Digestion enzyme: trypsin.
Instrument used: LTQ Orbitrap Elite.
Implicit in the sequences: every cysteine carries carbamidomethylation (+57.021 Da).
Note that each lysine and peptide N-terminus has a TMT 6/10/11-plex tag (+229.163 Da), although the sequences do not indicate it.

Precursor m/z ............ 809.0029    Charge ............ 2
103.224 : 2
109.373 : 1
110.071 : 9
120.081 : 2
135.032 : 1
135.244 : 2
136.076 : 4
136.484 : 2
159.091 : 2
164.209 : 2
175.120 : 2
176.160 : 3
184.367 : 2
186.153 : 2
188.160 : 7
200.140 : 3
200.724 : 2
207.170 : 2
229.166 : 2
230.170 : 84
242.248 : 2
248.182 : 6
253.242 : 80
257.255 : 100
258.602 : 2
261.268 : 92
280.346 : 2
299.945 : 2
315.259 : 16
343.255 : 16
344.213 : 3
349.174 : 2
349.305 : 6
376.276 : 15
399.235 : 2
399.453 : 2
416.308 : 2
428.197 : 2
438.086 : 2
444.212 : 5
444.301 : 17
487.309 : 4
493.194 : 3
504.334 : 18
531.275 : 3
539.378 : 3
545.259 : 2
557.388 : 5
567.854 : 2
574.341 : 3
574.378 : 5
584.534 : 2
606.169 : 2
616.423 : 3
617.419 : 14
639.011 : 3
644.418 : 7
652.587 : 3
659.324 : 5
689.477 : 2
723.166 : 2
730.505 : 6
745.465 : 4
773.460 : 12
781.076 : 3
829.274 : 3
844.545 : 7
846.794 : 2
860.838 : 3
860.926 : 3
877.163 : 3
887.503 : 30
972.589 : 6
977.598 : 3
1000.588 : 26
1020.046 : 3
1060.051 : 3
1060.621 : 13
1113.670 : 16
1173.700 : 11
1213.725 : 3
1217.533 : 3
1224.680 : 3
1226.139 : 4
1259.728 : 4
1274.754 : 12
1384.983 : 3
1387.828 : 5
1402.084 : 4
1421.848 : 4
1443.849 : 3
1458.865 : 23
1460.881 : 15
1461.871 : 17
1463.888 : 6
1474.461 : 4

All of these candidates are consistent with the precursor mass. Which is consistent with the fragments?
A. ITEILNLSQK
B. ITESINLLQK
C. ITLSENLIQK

C
How many b and y ions does each candidate match? 7 for A, 13 for B and 16 for C.

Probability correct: 0.99
What each peak is:
- 376.28: y1
- 504.33: y2
- 617.42: y3
- 730.51: y4
- 844.55: y5
- 1060.62: y7
- 1173.70: y8
- 1274.75: y9
- 343.26: b1
- 444.30: b2
- 557.39: b3
- 644.42: b4
- 773.46: b5
- 887.50: b6
- 1000.59: b7
- 1113.67: b8
- 487.31: y2-NH3
- 539.38: b3-H2O
- 315.26: a1
- 416.31: a2
- 616.42: a4
- 745.47: a5
- 972.59: a7
- 444.21: int. LSEN
- 230.17: cleaved tag